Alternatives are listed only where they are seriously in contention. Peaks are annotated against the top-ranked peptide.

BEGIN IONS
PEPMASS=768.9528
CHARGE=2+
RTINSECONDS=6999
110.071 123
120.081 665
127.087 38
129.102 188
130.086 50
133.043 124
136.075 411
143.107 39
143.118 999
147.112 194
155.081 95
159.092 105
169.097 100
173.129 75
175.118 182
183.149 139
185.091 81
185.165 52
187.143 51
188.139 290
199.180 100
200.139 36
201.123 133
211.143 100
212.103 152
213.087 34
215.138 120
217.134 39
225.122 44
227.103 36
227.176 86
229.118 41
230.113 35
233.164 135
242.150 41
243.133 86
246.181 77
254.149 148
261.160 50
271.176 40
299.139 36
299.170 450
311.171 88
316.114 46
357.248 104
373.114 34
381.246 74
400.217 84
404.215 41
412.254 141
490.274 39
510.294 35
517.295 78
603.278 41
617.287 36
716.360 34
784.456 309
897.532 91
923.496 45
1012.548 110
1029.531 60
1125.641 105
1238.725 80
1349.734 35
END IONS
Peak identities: a1 = 143.118 | b2 = 299.170 | y8 = 784.456 | y1 = 147.112 | y1-H2O = 129.102 | b3 = 412.254 | y2-NH3 = 201.123 | y10 = 1012.548 | y11 = 1125.641 | y9 = 897.532 | y12 = 1238.725 | y5 = 517.295 | int LPGI = 381.246 | y1-NH3 = 130.086 | y4 = 404.215 | a2 = 271.176 | y2-H2O = 200.139 | y13-NH3 = 1349.734
What it could be:
* (+57.02)-IQLLDLPGIIEGAK [75%]
Precursor neutral mass: 1535.891 Da

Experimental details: Sample organism: Homo sapiens. Sample conditions: strain: UM-UC-3; material: cultured cells; genotype: empty vector control; health: urothelial carcinoma; medium: DMEM GlutaMAX with 10% fetal calf serum. Proteolysis was carried out with trypsin. Recorded with HCD fragmentation (instrument: Q Exactive).